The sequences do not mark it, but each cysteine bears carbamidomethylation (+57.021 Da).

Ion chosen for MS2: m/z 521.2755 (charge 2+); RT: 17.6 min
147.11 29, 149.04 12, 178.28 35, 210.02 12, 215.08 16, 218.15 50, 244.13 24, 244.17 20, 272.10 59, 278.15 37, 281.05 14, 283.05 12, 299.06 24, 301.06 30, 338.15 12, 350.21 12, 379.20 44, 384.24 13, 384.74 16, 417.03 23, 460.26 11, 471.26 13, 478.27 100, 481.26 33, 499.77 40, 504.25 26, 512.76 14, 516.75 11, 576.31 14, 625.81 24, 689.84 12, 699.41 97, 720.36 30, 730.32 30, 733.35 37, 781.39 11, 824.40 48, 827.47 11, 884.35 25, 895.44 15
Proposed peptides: {"(carb)-GGGGAPLRDAK": "good, 85%", "something unlisted": "speculative, 15%"}
Chemical formula: C42H72N16O15
Calculated mass: 1040.5363 Da
Mass error: +0.1 ppm
Matched intensity: 33%
Bond coverage: 6 of 10
Precursor neutral mass: 1040.536 Da
Peaks accounted for: y1 = 147.11, b3 = 215.08, y2 = 218.15, b4 = 272.10, y6(2+) = 350.21, y10(2+) = 471.26, p-17(2+) = 512.76, y6 = 699.41, b9 = 824.40, y8 = 827.47, b10 = 895.44

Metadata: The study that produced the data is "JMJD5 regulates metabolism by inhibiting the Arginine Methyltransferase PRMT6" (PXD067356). Species listed for the study: Homo sapiens and Mus musculus. Experimental condition: genotype: JMJD5 catalytically dead mutant. Proteins were subjected to digestion with trypsin. Instrument: Orbitrap Fusion Lumos; fragmentation: HCD.